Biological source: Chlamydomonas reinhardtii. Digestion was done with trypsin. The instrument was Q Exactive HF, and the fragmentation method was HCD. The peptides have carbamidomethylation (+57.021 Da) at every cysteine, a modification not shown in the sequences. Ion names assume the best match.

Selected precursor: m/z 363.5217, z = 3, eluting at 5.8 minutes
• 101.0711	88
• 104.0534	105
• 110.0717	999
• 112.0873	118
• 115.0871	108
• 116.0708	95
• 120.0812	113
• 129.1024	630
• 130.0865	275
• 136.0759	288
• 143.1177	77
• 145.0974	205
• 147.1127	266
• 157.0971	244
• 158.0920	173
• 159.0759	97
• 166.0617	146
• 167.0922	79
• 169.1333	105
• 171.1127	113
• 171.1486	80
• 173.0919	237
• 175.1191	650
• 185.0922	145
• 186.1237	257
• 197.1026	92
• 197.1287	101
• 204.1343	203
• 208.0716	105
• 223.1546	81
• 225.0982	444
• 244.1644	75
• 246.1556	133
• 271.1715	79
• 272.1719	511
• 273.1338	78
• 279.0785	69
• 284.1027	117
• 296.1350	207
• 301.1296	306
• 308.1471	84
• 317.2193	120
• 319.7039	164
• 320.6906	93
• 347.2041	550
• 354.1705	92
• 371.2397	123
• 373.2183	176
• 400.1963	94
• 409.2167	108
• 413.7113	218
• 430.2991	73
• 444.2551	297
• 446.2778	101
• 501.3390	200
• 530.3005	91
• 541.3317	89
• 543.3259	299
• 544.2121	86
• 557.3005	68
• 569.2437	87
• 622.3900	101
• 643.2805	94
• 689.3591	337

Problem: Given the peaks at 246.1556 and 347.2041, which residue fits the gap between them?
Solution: The gap comes to 101.0485. The residue that fits is threonine (T), residue mass 101.0477.

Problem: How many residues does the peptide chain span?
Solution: 9 residues long.

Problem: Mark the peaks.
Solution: 175.1191 is y1+ +R, 246.1556 is y2+ +A, 347.2041 is y3+ +T, 446.2778 is y4+ +V, 689.3591 is y6+ +NE, 413.7113 is y7++ +H, 400.1963 is b3+ +VYH, 643.2805 is b5+ +NE, 158.0920 is y1-NH3+, 557.3005 is y5-H2O+, 544.2121 is internal YHNE, 110.0717 is imm H, 112.0873 is imm R-NH3, 136.0759 is imm Y

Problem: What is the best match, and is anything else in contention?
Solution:
1. VYHNEVTAR: 0.99
Another precursor seems to contribute: SHALLGK, charge 2, m/z 363.22; its peaks: 147.1127 is y1+, 204.1343 is y2+, 225.0982 is b2+, 296.1350 is b3+, 317.2193 is y3+, 409.2167 is b4+, 430.2991 is y4+, 501.3390 is y5+